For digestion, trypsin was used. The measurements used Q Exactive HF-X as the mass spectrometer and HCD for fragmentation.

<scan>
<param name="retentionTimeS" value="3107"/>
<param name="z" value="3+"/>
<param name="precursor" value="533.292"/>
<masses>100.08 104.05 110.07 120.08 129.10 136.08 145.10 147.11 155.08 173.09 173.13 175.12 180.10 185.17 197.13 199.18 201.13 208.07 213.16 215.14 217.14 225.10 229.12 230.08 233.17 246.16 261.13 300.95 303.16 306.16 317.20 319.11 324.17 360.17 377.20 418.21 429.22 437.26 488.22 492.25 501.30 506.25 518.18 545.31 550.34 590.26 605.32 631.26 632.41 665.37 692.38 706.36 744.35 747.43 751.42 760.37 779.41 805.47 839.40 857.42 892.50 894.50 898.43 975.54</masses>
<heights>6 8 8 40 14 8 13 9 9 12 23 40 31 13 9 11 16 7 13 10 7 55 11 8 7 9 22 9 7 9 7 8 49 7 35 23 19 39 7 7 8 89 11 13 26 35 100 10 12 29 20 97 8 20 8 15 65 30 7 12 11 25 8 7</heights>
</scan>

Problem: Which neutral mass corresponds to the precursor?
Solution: 1596.854 Da, calculated as (m/z − 1.00728) × 3.

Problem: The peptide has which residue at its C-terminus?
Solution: That is arginine (R).

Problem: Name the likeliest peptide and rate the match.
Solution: SHVLLDNLTVEMAR
Confidence: 0.99

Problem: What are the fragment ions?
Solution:
104.05 → Imm-M
110.07 → Imm-H
173.13 → TV-CO internal
175.12 → y1+
185.17 → VL-CO internal
197.13 → LT-H2O internal
201.13 → TV internal
213.16 → VL internal
215.14 → LT internal
225.10 → b2+
229.12 → LD internal
230.08 → DN internal
246.16 → y2+
303.16 → y5++
306.16 → b3-H2O+
324.17 → b3+
377.20 → y3+
437.26 → b4+
506.25 → y4+
550.34 → b5+
605.32 → y5+
665.37 → b6+
706.36 → y6+
751.42 → a7+
779.41 → b7+
892.50 → b8+
975.54 → b9-H2O+
Probable co-eluting peptide: LM[+15.9949]IFIDAAR/2 at m/z 533.30, with b2+ 261.13, y3+ 317.20, y5+ 545.31, y6+ 692.38, y7+ 805.47